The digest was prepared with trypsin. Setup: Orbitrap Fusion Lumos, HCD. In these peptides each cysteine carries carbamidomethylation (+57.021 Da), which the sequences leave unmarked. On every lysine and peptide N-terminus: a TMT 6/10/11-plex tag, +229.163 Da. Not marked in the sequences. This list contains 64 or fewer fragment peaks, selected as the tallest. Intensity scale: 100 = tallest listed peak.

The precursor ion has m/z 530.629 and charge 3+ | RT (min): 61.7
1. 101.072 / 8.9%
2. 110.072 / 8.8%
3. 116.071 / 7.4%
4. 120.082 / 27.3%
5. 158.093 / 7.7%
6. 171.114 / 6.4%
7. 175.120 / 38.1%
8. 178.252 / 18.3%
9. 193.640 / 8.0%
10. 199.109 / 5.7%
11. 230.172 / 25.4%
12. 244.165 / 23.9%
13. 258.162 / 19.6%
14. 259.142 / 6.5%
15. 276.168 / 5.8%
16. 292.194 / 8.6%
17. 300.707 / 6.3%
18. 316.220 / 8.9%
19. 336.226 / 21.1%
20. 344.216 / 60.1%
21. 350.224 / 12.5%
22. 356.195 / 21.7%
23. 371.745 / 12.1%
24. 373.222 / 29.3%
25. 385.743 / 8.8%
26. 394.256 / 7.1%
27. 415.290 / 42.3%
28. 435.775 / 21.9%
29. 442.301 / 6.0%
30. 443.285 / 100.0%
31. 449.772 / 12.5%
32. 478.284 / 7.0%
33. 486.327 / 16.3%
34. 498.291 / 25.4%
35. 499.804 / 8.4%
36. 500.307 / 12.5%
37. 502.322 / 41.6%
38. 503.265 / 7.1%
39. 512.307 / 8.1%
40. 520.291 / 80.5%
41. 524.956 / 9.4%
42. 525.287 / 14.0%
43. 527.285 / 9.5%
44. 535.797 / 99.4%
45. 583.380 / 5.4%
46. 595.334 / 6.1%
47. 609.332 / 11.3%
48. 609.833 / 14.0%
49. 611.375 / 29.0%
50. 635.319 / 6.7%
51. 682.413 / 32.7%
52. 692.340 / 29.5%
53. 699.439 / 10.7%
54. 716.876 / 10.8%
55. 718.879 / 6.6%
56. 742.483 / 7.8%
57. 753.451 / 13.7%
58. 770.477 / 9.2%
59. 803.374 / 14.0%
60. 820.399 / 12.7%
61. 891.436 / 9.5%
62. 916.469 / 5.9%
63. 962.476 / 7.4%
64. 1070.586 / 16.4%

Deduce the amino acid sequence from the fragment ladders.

The neutral mass calculated from the precursor m/z 530.629 and charge 3+ is 1588.865 Da.

y series, read from the C-terminus, beginning at water plus a proton (19.018):
y1 175.120: +156.102 = R
y2 276.168: +101.048 = T
y3 373.222: +97.054 = P
y4 520.291: +147.069 = F
y5 635.319: +115.028 = D
y6 692.340: +57.021 = G
y7 820.399: +128.059 = Q
y8 891.436: +71.037 = A
y9 962.476: +71.040 = A
MH+ - last y ion: 627.40 = a stretch that the mass alone does not identify

b ladder, read from the N-terminal end, beginning with a proton (1.007):
b? 699.439: +698.432 = a stretch that the mass alone does not identify
b? 770.477: +71.038 = A
b? 1070.586: +300.109 = maybe H + Y, or N + W; order not shown

Sequence with mass gaps: [627.40]AAQGDFPTR.

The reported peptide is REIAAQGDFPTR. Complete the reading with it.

Gap 627.40 -> [TMT6plex]-REI (627.391)
The whole peptide comes to 1588.852 Da, against 1588.865 measured.

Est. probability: 99%
Identified fragments: 101.072: Q immonium; 120.082: F immonium; 158.093: y1-NH3; 171.114: internal PT-CO; 175.120: y1; 193.640: b1++; 199.109: internal PT; 230.172: cleaved tag; 258.162: b2++; 259.142: y2-NH3; 276.168: y2; 350.224: b4++; 356.195: y3-NH3; 373.222: y3; 385.743: b5++; 449.772: b6++; 478.284: b7++; 498.291: b2-NH3; 503.265: y4-NH3; 520.291: y4; 524.956: prec-NH3+++; 525.287: prec-NH3+++ isotope; 527.285: b8-NH3++; 535.797: b8++; 609.332: b9++; 609.833: b9++ isotope; 611.375: b3-NH3; 635.319: y5; 682.413: b4-NH3; 692.340: y6; 699.439: b4; 742.483: a5; 753.451: b5-NH3; 770.477: b5; 803.374: y7-NH3; 820.399: y7; 891.436: y8; 962.476: y9; 1070.586: b8